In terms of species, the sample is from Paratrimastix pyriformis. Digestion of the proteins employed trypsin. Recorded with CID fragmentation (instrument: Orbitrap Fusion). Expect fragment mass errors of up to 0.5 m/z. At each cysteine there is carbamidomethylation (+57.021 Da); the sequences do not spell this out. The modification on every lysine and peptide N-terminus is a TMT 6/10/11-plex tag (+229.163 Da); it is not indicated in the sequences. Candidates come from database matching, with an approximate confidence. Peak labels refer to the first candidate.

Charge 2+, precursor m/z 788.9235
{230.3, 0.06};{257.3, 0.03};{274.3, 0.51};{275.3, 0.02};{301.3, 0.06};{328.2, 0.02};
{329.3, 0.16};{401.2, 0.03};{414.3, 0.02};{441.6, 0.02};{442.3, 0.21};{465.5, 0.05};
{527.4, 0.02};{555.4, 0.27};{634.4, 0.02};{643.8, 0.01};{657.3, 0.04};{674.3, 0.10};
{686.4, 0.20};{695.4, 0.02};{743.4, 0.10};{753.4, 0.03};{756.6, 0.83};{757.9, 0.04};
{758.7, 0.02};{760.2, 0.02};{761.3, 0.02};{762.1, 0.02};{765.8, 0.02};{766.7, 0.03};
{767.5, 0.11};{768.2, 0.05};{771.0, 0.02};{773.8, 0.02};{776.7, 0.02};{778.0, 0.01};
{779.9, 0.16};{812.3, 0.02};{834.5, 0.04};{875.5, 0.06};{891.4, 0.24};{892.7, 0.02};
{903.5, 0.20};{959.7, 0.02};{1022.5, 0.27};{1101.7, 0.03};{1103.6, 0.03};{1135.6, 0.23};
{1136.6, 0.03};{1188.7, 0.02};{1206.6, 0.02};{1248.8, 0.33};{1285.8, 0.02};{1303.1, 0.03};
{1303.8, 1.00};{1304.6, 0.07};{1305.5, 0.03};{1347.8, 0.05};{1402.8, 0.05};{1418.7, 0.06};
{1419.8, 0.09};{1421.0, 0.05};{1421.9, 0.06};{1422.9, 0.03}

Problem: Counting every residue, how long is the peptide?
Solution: 12 residues long.

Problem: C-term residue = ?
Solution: Arginine, R.

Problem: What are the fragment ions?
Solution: 274.3 = y2 +VR, 674.3 = y6, 834.5 = y7 +C, 891.4 = y8 +G, 1022.5 = y9 +M, 1135.6 = y10 +I, 1248.8 = y11 +I, 329.3 = b1 +V, 442.3 = b2 +I, 555.4 = b3 +I, 686.4 = b4 +M, 743.4 = b5 +G, 903.5 = b6 +C, 1101.7 = b8 +PT, 1188.7 = b9 +S, 1303.8 = b10 +D, 1402.8 = b11 +V, 257.3 = y2-NH3, 657.3 = y6-NH3, 1285.8 = b10-H2O, 301.3 = a1, 414.3 = a2, 875.5 = a6, 779.9 = parent-H2O²⁺, 1136.6 = y10+i, 1304.6 = b10+i

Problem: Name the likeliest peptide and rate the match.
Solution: VIIMGCPTSDVR, 99%

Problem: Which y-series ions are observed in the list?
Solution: y2, y6, y7, y8, y9, y10 and y11.

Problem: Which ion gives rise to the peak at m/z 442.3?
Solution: m/z 442.3 represents b2, namely the first 2 residues (VI), charge 1+.

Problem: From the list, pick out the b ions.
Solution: b1, b2, b3, b4, b5, b6, b8, b9, b10 and b11.

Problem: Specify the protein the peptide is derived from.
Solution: Adenylate kinase 8 (PAPYR_3193, A0ABQ8UR64), residues 54 to 65.